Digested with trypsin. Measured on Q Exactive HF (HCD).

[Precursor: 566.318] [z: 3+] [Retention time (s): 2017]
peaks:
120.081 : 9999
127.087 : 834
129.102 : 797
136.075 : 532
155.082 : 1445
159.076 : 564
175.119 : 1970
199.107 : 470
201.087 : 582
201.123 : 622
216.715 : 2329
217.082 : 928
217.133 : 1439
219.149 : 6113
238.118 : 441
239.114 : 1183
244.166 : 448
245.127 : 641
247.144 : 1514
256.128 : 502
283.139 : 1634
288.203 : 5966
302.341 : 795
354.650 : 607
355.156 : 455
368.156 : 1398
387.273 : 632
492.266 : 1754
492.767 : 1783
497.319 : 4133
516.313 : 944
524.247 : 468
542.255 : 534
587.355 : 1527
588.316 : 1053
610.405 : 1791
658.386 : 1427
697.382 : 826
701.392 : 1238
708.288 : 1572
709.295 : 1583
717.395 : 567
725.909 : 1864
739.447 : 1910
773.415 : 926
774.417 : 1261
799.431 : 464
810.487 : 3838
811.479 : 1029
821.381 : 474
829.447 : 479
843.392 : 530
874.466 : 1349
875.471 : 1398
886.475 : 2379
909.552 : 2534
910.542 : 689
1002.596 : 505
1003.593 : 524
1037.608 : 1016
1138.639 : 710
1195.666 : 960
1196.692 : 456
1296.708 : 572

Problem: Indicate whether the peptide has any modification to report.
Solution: Negative.

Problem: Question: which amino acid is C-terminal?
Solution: Residue: lysine (K).

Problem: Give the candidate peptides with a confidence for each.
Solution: VFGPTGTQVAELPRPK
Assignment confidence: 99%
Other contenders: none close

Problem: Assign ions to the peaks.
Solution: 120.081 -> imm(F); 127.087 -> int GP-CO; 129.102 -> y(1)-H2O; 155.082 -> int GP; 159.076 -> int TG; 199.107 -> int PT; 201.087 -> int AE; 219.149 -> a(2); 238.118 -> int GPT-H2O; 244.166 -> y(2); 247.144 -> b(2); 256.128 -> int GPT; 497.319 -> y(4); 610.405 -> y(5); 697.382 -> y(13)++; 717.395 -> y(14)-NH3++; 725.909 -> y(14)++; 739.447 -> y(6); 799.431 -> y(15)++; 810.487 -> y(7); 909.552 -> y(8); 1037.608 -> y(9); 1138.639 -> y(10); 1195.666 -> y(11); 1296.708 -> y(12)
Further peaks fit a co-eluting peptide: FPGQLNADLR (2+, m/z 565.80): 175.119 -> y(1); 245.127 -> b(2); 288.203 -> y(2); 701.392 -> y(6); 829.447 -> y(7); 843.392 -> b(8); 886.475 -> y(8)